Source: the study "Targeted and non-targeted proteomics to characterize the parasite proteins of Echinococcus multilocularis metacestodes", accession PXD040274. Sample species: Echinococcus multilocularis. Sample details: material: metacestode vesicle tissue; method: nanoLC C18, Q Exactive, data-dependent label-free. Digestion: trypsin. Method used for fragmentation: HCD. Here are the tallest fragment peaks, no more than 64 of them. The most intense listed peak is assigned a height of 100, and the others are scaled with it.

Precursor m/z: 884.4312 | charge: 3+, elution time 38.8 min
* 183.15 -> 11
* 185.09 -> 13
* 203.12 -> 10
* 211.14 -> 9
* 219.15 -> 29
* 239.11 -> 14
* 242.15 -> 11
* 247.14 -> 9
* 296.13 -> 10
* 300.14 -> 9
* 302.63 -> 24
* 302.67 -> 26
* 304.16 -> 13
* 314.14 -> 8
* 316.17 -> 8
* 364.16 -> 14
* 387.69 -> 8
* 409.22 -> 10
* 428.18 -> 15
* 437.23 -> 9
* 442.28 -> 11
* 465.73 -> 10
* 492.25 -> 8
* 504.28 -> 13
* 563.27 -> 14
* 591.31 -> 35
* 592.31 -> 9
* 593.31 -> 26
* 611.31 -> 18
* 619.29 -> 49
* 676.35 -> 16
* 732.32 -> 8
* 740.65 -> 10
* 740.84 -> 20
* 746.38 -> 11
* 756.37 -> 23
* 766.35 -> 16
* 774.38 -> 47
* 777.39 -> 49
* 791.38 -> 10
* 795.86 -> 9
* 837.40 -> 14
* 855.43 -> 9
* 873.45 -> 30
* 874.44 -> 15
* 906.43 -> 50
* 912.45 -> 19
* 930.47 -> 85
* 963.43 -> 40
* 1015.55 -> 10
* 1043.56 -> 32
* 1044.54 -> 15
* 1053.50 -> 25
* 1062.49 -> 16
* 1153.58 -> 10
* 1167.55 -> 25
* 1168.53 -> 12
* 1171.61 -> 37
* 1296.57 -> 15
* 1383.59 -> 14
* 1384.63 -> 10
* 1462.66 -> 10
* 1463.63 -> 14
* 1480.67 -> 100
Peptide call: HTGLTTYVGLQPSENFEWSSIER, probability 99%
Precursor mass error: +2.0 ppm
Share of listed intensity explained: 69%
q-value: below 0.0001
Protein: FERM domain containing protein 3 (EmuJ_000890800, A0A068YG04)
Residues: 312-334
Organism: Echinococcus multilocularis
Precursor neutral mass: 2650.272 Da
Interpreted peaks:
1480.67,y12
930.47,b9
906.43,y7
777.39,y6
774.38,b7
1171.61,b11
591.31,y5
1043.56,b10
873.45,b8
593.31,b6-H2O
1053.50,y8
1167.55,y9
756.37,b7-H2O
740.84,y12++
912.45,b9-H2O
611.31,b6
1062.49,y18-H2O++
1296.57,y10
428.18,internal PSEN
1463.63,y12-NH3
239.11,b2
504.28,y4
185.09,internal PS
304.16,y2
746.38,a7
242.15,internal LQ
465.73,b9++
296.13,internal PSE-H2O
791.38,b15-NH3++
1462.66,y12-H2O
1015.55,a10
409.22,b4
795.86,y13-H2O++
855.43,b8-H2O
437.23,b8++
387.69,b7++
732.32,y12-NH3++
492.25,b5-H2O
314.14,internal PSE